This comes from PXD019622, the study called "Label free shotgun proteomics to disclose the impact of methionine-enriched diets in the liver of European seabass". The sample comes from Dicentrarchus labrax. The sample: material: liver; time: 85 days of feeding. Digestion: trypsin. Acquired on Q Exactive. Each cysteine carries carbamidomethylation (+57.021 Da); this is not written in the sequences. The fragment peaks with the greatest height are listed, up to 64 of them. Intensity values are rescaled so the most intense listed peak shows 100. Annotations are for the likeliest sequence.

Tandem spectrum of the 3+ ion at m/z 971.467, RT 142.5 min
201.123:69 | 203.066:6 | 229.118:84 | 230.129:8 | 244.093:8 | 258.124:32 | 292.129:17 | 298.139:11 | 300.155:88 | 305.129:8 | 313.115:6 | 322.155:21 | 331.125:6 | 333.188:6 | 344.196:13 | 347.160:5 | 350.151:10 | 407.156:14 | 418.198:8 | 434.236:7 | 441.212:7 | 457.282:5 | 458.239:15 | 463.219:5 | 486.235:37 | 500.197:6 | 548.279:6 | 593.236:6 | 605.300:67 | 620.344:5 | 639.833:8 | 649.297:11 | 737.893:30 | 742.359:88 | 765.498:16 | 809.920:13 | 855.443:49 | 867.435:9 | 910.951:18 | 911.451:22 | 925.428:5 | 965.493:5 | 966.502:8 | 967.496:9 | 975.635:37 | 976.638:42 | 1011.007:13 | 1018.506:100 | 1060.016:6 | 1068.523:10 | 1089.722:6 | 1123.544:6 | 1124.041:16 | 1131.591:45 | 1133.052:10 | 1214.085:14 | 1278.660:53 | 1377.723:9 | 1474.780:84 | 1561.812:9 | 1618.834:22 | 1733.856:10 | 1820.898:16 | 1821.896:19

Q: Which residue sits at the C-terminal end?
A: Arginine (R)

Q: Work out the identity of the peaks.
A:
| m/z | ion |
|---|---|
| 333.188 | y3 +GTR |
| 434.236 | y4 +T |
| 548.279 | y5 +N |
| 605.300 | y6 +G |
| 742.359 | y7 +H |
| 855.443 | y8 +L |
| 1018.506 | y9 +Y |
| 1131.591 | y10 +I |
| 1278.660 | y11 +F |
| 639.833 | y11 2+ |
| 1377.723 | y12 +V |
| 1474.780 | y13 +P |
| 737.893 | y13 2+ |
| 1561.812 | y14 +S |
| 1618.834 | y15 +G |
| 809.920 | y15 2+ |
| 1733.856 | y16 +D |
| 867.435 | y16 2+ |
| 1820.898 | y17 +S |
| 910.951 | y17 2+ |
| 967.496 | y18 2+ +L |
| 1011.007 | y19 2+ +S |
| 1068.523 | y20 2+ +D |
| 1214.085 | y22 2+ +YQ |
| 229.118 | b2 +DL |
| 300.155 | b3 +A |
| 486.235 | b4 +W |
| 649.297 | b5 +Y |
| 1060.016 | y20-NH3 2+ |
| 1123.544 | y21-H2O 2+ |
| 1124.041 | y21-NH3 2+ |
| 201.123 | a2 |
| 458.239 | a4 |
| 203.066 | internal DS |
| 230.129 | internal AW-CO |
| 244.093 | internal QD |
| 258.124 | internal AW |
| 292.129 | internal YQ |
| 313.115 | internal QDS-H2O |
| 322.155 | internal WY-CO |
| 331.125 | internal QDS |
| 344.196 | internal PVF |
| 350.151 | internal WY |
| 407.156 | internal YQD |
| 457.282 | internal PVFI |
| 593.236 | internal WYQD |
| 620.344 | internal PVFIY |
| 911.451 | y17 2+ 13C |
| 1821.896 | y17 13C |

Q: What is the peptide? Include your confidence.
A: {"DLAWYQDSLSDGSPVFIYLHGNTGTR": "99%"}

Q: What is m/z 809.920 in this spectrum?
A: Peak m/z 809.920 -> y15 2+: the last 15 residues (GSPVFIYLHGNTGTR), charge 2+.

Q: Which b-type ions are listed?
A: b2, b3, b4 and b5.

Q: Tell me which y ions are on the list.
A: y3, y4, y5, y6, y7, y8, y9, y10, y11, y12, y13, y14, y15, y16, y17, y18, y19, y20 and y22.